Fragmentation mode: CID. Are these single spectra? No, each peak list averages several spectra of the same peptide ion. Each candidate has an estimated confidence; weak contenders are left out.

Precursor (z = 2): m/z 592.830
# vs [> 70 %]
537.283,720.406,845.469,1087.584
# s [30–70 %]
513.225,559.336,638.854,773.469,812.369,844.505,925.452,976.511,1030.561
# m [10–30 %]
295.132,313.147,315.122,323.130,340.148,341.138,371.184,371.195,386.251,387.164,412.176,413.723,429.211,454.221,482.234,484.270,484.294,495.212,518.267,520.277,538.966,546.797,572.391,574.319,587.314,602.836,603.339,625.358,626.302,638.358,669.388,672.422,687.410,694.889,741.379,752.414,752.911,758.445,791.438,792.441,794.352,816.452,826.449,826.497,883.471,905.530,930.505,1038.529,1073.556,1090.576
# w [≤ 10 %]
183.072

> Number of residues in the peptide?
The peptide has 12 residues.

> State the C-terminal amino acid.
Lysine, i.e. K.

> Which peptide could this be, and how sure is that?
{"PGGEATLGELLK": "99%"}

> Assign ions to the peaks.
y5 (559.336) | y6 (672.422) | y7 (773.469) | y8 (844.505) | y10 (1030.561) | y11 (1087.584) | b4 (341.138) | b5 (412.176) | b6 (513.225) | b7 (626.302) | b9 (812.369) | b10 (925.452) | b11 (1038.529) | y8-H2O (826.497) | b4-H2O (323.130) | b6-H2O (495.212) | b9-H2O (794.352) | a4 (313.147) | GGEA internal (315.122)

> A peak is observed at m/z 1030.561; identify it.
The ion at m/z 1030.561 is y10, corresponding to the last 10 residues (GEATLGELLK), charge 1+.

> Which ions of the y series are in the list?
y5, y6, y7, y8, y10 and y11.